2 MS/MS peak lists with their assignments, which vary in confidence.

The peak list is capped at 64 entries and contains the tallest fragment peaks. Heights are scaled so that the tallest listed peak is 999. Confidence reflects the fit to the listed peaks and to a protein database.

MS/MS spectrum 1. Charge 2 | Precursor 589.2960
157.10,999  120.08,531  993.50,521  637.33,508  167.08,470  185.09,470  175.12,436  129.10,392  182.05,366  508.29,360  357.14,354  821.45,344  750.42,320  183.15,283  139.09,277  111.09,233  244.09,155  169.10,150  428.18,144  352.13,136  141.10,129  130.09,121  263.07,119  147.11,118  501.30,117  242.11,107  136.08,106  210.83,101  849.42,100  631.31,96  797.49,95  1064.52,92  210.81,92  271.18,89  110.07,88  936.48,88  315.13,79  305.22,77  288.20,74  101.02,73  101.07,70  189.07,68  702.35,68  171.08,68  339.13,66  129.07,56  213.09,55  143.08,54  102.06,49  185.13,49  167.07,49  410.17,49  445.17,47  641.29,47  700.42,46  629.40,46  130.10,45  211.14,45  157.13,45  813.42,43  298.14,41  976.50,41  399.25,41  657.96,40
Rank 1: (ac)-AAGDAIEGYIR
Conf.: medium
Peak labels: int(AG-CO) at 101.07, Imm-E at 102.06, int(AG) at 129.07, Imm-Y at 136.08, a2+ at 157.10, int(AI-CO) at 157.13, b2-H2O+ at 167.08, y1+ at 175.12, b2+ at 185.09, int(AI) at 185.13, b3+ at 242.11, int(AGD) at 244.09, y2-NH3+ at 271.18, y2+ at 288.20, int(AGDA) at 315.13, b4-H2O+ at 339.13, b4+ at 357.14, b5-H2O+ at 410.17, b5+ at 428.18, y4+ at 508.29, y5+ at 637.33, y6+ at 750.42, y7+ at 821.45, y8+ at 936.48, y9+ at 993.50, y10+ at 1064.52

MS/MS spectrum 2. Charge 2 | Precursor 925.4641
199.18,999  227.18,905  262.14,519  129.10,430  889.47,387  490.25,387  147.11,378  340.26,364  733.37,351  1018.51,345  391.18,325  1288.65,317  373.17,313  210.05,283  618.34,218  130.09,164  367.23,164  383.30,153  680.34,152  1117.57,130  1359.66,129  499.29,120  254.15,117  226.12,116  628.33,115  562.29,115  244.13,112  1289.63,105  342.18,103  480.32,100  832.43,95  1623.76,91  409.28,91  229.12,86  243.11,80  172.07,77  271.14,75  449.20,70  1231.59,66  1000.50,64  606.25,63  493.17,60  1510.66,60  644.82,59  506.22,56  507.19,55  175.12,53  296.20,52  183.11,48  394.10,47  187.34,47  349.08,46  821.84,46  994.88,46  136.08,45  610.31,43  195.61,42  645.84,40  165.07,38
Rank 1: IILC(triox)AGNVEGVDKVEDK
Conf.: fairly high
Peak labels: y1-H2O+ at 129.10, y1-NH3+ at 130.09, y1+ at 147.11, int(GN) at 172.07, a2+ at 199.18, b2+ at 227.18, int(VE) at 229.12, int(AGN) at 243.11, y2-H2O+ at 244.13, y2+ at 262.14, int(GNV) at 271.14, b3+ at 340.26, int(AGNV) at 342.18, y3-H2O+ at 373.17, y3+ at 391.18, int(C(triox)AGN) at 394.10, y4+ at 490.25, b5+ at 562.29, y5+ at 618.34, y12++ at 644.82, y13++ at 680.34, y6+ at 733.37, b8+ at 832.43, y8+ at 889.47, y9-H2O+ at 1000.50, b10+ at 1018.51, b11+ at 1117.57, y12+ at 1288.65, y13+ at 1359.66, y14+ at 1510.66, y15+ at 1623.76

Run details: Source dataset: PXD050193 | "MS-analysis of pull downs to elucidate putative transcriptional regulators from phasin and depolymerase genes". Material from Cupriavidus necator H16 was analysed. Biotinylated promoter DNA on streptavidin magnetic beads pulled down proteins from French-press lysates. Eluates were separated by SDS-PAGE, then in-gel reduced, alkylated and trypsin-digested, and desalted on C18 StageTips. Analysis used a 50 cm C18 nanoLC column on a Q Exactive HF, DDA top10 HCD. Proteolysis was carried out with trypsin. For these measurements the instrument was Q Exactive HF. The peak lists were processed by MaxQuant, which moves fragments of known charge to their 1+ m/z.